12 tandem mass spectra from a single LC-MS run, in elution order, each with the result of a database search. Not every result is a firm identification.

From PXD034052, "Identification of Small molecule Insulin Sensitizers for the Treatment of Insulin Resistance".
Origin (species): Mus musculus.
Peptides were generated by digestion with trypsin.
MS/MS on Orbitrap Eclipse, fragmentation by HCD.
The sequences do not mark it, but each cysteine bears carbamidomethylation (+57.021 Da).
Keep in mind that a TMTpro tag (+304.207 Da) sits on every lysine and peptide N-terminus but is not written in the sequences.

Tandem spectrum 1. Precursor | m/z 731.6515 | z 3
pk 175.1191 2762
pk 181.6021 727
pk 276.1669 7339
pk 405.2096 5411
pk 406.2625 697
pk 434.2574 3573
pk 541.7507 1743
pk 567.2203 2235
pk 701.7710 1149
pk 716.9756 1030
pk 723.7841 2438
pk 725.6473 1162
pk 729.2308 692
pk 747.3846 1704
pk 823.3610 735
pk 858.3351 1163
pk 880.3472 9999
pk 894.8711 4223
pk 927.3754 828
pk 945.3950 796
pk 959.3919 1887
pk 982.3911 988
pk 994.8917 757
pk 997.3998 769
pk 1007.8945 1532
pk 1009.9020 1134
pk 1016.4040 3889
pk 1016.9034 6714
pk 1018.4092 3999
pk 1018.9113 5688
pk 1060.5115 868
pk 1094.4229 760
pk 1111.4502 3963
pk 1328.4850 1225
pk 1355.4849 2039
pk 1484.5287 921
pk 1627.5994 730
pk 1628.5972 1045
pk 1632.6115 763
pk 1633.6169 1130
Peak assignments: 175.1191 = y1 +R, 276.1669 = y2 +T, 405.2096 = y3 +E, 823.3610 = y7, 1111.4502 = y9 +QC, 723.7841 = y12 2+ +TPD[+21.9819], 880.3472 = y15 2+ +PSE, 434.2574 = b1 +E, 747.3846 = b4 +PSE, 1094.4229 = y9-NH3, 1328.4850 = y11-NH3, 406.2625 = a1, 725.6473 = parent-H2O 3+
Best match: EPSETPDQCMTADETR and a sodium ion in place of a proton (+21.982 Da), position not fixed by the fragments (prob. 40%)
Neutral mass: 2191.933 Da

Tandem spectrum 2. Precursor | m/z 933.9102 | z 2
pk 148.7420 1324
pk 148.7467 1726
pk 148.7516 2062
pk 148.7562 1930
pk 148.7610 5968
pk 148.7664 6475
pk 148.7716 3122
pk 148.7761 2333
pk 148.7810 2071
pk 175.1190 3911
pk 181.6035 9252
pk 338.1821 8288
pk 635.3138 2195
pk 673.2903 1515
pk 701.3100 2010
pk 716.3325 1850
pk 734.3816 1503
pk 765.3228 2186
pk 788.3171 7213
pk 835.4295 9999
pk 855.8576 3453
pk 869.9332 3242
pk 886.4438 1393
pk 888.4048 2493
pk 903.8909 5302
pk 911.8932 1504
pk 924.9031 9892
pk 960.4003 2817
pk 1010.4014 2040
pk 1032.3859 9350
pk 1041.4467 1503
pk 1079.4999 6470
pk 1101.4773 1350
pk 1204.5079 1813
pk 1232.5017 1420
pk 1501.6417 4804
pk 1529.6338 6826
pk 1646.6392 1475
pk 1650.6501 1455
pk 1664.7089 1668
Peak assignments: 175.1190 = y1 +R, 338.1821 = y2 +Y, 635.3138 = y5 +PAE, 734.3816 = y6 +V, 835.4295 = y7 +T, 1079.4999 = y9 +ED, 673.2903 = b3 +CGE[+21.9819], 788.3171 = b4 +D, 1032.3859 = b6 +ED, 1232.5017 = b8 +TV, 1529.6338 = b11 +PAE, 1204.5079 = a8, 1501.6417 = a11, 924.9031 = parent-H2O 2+
Best match: CGEDEDTVPAEYR and a sodium ion in place of a proton (+21.982 Da), position not fixed by the fragments (prob. 90%)
Source protein: Calpastatin (Cast, P51125)
Neutral mass: 1865.806 Da

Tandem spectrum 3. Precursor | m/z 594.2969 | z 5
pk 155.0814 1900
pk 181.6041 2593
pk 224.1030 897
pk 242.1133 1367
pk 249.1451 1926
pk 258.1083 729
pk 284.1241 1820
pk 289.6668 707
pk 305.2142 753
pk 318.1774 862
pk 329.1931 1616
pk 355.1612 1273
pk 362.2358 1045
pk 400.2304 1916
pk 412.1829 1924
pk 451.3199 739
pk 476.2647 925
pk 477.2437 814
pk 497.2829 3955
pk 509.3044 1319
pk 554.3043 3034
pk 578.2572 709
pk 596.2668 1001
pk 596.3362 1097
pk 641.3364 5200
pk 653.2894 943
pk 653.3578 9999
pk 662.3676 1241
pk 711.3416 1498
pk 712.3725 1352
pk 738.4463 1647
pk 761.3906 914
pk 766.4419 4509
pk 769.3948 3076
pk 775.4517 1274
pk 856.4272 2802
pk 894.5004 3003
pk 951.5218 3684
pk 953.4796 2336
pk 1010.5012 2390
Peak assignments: 329.1931 = y3 +GPR, 400.2304 = y4 +A, 497.2829 = y5 +P, 249.1451 = y5 2+, 554.3043 = y6 +G, 641.3364 = y7 +S, 712.3725 = y8 +A, 769.3948 = y9 +G, 856.4272 = y10 +S, 953.4796 = y11 +P, 477.2437 = y11 2+, 1010.5012 = y12 +G, 711.3416 = y16 2+, 362.2358 = b1 +G, 509.3044 = b2 +F, 596.3362 = b3 +S, 653.3578 = b4 +G, 766.4419 = b5 +L, 894.5004 = b6 +Q, 951.5218 = b7 +G, 738.4463 = a5, 155.0814 = internal-GP, 224.1030 = internal-GSP-H2O, 242.1133 = internal-GSP, 258.1083 = internal-EQ, 284.1241 = internal-PGE, 355.1612 = internal-PP[+15.9949]GS, 412.1829 = internal-PGEQ, 305.2142 = whole tag
Best match: GFSGLQGPP[+15.9949]GSPGSPGEQGPSGASGPAGPR (prob. 35%); alternatively GFSGLQGPPGSP[+15.9949]GSPGEQGPSGASGPAGPR (prob. 30%)
The site of the modification is ambiguous.
Neutral mass: 2966.448 Da

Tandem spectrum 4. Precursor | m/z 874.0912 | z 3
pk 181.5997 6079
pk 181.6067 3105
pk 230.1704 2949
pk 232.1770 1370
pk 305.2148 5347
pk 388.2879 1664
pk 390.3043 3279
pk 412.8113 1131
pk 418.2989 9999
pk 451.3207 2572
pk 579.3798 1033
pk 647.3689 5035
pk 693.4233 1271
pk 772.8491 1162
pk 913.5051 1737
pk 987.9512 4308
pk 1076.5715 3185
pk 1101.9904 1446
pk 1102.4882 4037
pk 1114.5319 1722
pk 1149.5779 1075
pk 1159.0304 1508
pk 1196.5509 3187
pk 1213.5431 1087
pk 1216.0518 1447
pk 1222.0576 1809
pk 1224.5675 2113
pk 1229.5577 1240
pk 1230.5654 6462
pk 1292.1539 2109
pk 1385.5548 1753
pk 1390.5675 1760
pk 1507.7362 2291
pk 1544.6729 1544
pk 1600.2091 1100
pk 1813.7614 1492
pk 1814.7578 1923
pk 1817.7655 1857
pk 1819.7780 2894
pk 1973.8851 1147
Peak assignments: 451.3207 = y1 +K, 579.3798 = y2 +Q, 693.4233 = y4 +GG, 913.5051 = y6 +GY, 1229.5577 = y8 +D[+37.9559]Y, 772.8491 = y11 2+ +NSN, 1973.8851 = y16, 1101.9904 = y19 2+ +GGD, 418.2989 = b1 +I, 647.3689 = b4 +GGD, 1544.6729 = b13, 390.3043 = a1, 305.2148 = whole tag
Best match: IGGDAGTSLNSNDYGYGGQK and a potassium ion in place of a proton (+37.956 Da), position not fixed by the fragments (prob. 40%)
Neutral mass: 2619.252 Da

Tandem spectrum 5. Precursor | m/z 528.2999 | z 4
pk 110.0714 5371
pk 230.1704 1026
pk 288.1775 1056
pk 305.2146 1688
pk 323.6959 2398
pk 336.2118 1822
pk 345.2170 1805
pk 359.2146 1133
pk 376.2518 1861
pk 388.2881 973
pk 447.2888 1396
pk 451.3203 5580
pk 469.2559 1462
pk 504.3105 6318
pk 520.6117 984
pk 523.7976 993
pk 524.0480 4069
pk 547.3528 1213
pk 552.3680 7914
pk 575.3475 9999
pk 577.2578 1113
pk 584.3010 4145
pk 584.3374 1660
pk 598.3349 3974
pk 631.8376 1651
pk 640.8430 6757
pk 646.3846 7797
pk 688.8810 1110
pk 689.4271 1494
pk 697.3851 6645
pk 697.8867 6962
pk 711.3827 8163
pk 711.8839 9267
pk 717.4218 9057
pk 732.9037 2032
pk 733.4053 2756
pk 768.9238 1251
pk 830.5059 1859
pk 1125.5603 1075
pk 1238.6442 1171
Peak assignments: 451.3203 = y1 +K, 552.3680 = y2 +T, 689.4271 = y3 +H, 345.2170 = y3 2+, 584.3010 = y7 2+, 640.8430 = y8 2+ +I, 697.3851 = y9 2+ +I, 732.9037 = y10 2+ +A, 376.2518 = b1 +A, 447.2888 = b2 +A, 504.3105 = b3 +G, 575.3475 = b4 +A, 646.3846 = b5 +A, 717.4218 = b6 +A, 830.5059 = b7 +I, 336.2118 = y3-H2O 2+, 631.8376 = y8-H2O 2+, 547.3528 = a4, 523.7976 = parent-H2O 4+, 524.0480 = parent-NH3 4+, 110.0714 = imm(H), 305.2146 = whole tag, 697.8867 = y9 2+ 13C, 733.4053 = y10 2+ 13C
Best match: AAGAAAIITEPEHTK with a sodium ion in place of a proton (+21.982 Da) (unlocalised) (prob. 90%)
Source protein: Protein RCC2 (Rcc2, Q8BK67)
Neutral mass: 2109.170 Da

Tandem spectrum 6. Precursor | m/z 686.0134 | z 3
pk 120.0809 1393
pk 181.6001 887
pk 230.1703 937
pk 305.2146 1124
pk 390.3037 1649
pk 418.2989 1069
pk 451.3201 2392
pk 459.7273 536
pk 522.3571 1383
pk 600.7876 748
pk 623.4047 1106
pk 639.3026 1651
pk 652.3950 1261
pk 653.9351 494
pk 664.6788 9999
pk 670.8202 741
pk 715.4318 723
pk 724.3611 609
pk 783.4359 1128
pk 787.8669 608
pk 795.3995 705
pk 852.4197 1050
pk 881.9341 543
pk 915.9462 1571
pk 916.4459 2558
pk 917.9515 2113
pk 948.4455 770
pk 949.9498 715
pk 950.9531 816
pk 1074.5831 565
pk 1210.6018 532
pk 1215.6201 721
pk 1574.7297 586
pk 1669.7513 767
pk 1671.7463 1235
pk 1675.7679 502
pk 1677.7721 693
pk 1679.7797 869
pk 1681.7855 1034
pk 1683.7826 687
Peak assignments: 451.3201 = y1 +K, 652.3950 = y4 +GSG, 639.3026 = y9 2+, 418.2989 = b1 +I, 1574.7297 = y12-CH4SO, 715.4318 = b4-CH4SO, 390.3037 = a1, 664.6788 = parent-CH4SO 3+, 305.2146 = whole tag
Best match: IM[+15.9949]VDMLDEDGSGK + a sodium ion in place of a proton (+21.982 Da) (site open) (prob. 25%); alternatively IMVDM[+15.9949]LDEDGSGK and a sodium ion in place of a proton (+21.982 Da), position not fixed by the fragments (prob. 15%)
The site of the modification is ambiguous.
Neutral mass: 2055.018 Da

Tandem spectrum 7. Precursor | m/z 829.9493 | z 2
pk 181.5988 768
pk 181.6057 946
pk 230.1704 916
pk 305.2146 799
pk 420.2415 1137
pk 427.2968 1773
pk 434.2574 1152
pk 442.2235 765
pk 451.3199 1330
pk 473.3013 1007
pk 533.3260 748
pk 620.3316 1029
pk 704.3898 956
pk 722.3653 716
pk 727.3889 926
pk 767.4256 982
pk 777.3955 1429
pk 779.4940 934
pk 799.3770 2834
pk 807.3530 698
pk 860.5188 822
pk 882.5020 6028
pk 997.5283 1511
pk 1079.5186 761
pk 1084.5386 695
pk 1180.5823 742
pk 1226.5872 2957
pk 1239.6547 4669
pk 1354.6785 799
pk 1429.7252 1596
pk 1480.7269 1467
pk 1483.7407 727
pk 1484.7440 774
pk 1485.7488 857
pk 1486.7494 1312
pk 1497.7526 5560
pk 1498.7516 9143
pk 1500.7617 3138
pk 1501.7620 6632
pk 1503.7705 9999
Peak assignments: 451.3199 = y1 +K, 860.5188 = y4 +VFY, 997.5283 = y5 +D[+21.9819], 1239.6547 = y7 +IE, 620.3316 = y7 2+, 420.2415 = b1 +D, 533.3260 = b2 +I, 799.3770 = b4 +ED[+21.9819], 305.2146 = whole tag
Best match: DIEDVFYK + a sodium ion in place of a proton (+21.982 Da) (site open) (prob. 90%)
Source protein: Serine/arginine-rich splicing factor 1 (Srsf1, Q6PDM2)
Neutral mass: 1657.884 Da

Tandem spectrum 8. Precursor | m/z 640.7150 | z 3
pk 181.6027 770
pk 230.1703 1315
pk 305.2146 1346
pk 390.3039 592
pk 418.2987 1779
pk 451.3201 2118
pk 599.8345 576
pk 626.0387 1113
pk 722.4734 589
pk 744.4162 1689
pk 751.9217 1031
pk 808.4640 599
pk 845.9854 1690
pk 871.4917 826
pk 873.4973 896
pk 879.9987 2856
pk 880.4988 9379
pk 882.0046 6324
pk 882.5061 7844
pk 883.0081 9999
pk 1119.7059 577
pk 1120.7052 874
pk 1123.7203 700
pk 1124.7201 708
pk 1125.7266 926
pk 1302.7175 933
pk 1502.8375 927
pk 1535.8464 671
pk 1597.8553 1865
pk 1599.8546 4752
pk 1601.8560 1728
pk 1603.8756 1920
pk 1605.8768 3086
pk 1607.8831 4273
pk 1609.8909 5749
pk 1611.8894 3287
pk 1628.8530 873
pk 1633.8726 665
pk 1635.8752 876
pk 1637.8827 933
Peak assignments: 451.3201 = y1 +K, 722.4734 = y4 +TGL, 873.4973 = y5 +E[+21.9819], 1302.7175 = y9, 1502.8375 = y11 +TV, 751.9217 = y11 2+, 418.2987 = b1 +L, 390.3039 = a1, 305.2146 = whole tag
Best match: LTVTSLQETGLK + a sodium ion in place of a proton (+21.982 Da) (site open) (prob. 40%)
Neutral mass: 1919.123 Da

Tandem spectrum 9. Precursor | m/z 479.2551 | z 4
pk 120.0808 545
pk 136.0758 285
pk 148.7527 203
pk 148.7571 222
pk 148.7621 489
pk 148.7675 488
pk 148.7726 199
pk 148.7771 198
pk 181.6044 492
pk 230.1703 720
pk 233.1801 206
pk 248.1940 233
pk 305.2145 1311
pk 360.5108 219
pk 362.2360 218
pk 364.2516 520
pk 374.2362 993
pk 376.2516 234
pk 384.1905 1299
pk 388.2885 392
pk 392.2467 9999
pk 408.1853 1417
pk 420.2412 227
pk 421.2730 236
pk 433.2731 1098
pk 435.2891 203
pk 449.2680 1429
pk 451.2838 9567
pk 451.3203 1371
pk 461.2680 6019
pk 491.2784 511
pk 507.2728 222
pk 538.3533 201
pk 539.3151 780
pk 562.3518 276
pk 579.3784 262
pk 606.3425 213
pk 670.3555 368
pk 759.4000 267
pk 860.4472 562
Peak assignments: 451.3203 = y1 +K, 579.3784 = y2 +Q, 392.2467 = b1 +S, 539.3151 = b2 +F, 670.3555 = b3 +M, 562.3518 = y2-NH3, 364.2516 = a1, 120.0808 = imm(F), 305.2145 = whole tag
Best match: SFMALSQDIQK with a calcium ion in place of two protons (+37.947 Da); the site is not settled (prob. 90%)
Source protein: Caprin-1 (Caprin1, Q60865)
Neutral mass: 1912.991 Da

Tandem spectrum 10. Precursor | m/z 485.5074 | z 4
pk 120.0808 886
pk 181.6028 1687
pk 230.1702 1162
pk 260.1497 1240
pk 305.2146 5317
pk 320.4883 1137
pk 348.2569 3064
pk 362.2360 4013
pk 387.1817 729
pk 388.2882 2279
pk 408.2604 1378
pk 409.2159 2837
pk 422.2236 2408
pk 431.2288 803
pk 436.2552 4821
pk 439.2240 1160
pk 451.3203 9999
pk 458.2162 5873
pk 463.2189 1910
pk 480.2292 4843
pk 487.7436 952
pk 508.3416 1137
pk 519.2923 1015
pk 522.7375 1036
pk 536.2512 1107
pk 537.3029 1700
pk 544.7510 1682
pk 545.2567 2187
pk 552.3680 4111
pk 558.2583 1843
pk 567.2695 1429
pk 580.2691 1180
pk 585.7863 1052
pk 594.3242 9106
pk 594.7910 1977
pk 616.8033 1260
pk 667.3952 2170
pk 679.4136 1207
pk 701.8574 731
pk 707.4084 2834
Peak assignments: 451.3203 = y1 +K, 552.3680 = y2 +T, 667.3952 = y3 +D, 567.2695 = y7 2+, 616.8033 = y8 2+ +V, 701.8574 = y10 2+ +GL, 436.2552 = b1 +M, 537.3029 = b2 +T, 594.3242 = b3 +G, 707.4084 = b4 +L, 519.2923 = b2-H2O, 408.2604 = a1, 679.4136 = a4, 305.2146 = whole tag
Best match: MTGLVDEAIDTK, carrying a calcium ion in place of two protons (+37.947 Da) at an undetermined site (prob. 90%)
Source protein: Vinculin (Vcl, Q64727)
Neutral mass: 1938.000 Da

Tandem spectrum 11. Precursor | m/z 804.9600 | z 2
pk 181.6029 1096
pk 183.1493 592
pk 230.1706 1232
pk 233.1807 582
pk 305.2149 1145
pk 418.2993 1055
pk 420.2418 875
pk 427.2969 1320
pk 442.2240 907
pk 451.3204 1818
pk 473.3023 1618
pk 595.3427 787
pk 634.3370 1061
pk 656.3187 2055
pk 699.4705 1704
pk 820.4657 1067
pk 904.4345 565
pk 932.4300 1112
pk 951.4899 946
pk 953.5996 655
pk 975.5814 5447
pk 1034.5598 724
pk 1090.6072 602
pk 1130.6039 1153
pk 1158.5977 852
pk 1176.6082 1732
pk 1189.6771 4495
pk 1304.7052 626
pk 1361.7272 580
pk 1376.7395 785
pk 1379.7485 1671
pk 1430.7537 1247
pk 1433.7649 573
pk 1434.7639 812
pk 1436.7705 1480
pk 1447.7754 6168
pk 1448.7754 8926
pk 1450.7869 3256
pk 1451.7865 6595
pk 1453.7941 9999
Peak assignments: 451.3204 = y1 +K, 975.5814 = y5, 1090.6072 = y6 +D, 1189.6771 = y7 +V, 595.3427 = y7 2+, 420.2418 = b1 +D, 634.3370 = b3 +VD, 932.4300 = b5 +FE[+21.9819], 1158.5977 = b7 +LI, 904.4345 = a5, 1130.6039 = a7, 305.2149 = whole tag
Best match: DVDFELIK and a sodium ion in place of a proton (+21.982 Da), position not fixed by the fragments (prob. 90%)
Source protein: T-complex protein 1 subunit epsilon (Cct5, P80316)
Neutral mass: 1607.905 Da

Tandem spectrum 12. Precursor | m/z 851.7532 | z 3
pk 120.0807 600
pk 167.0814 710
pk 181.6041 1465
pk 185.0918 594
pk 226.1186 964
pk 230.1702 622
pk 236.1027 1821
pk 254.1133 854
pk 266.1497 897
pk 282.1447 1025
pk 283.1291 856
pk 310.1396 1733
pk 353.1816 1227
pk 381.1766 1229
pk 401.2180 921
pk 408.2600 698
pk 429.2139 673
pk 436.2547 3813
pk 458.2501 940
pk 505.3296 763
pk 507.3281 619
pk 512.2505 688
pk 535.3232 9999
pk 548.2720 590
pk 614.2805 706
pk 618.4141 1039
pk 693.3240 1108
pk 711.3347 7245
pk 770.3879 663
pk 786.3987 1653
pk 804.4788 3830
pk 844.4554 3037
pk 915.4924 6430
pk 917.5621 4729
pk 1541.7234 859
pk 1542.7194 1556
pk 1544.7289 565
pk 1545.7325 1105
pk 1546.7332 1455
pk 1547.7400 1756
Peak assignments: 283.1291 = y2 +TY, 614.2805 = y5 +PSF, 711.3347 = y6 +P, 1541.7234 = y15, 436.2547 = b1 +M, 535.3232 = b2 +V, 844.4554 = b5 +PPD, 915.4924 = b6 +A, 693.3240 = y6-H2O, 408.2600 = a1, 507.3281 = a2, 167.0814 = internal-PS-H2O, 185.0918 = internal-PS, 226.1186 = internal-PQ, 282.1447 = internal-PPS, 310.1396 = internal-PPD, 381.1766 = internal-PPDA, 429.2139 = internal-PPSF, 120.0807 = imm(F), 1542.7194 = y15 13C
Best match: MVPPDAPSSVSTGSPQPPSFTY (prob. 90%)
Elemental formula: C108[13C]7H174N24[15N]2O37S
Source protein: Zyxin (Zyx, Q62523)
Neutral mass: 2552.238 Da
Order not shown by the fragments: P3-D5, S8-Q16, P18-F20, T21-Y22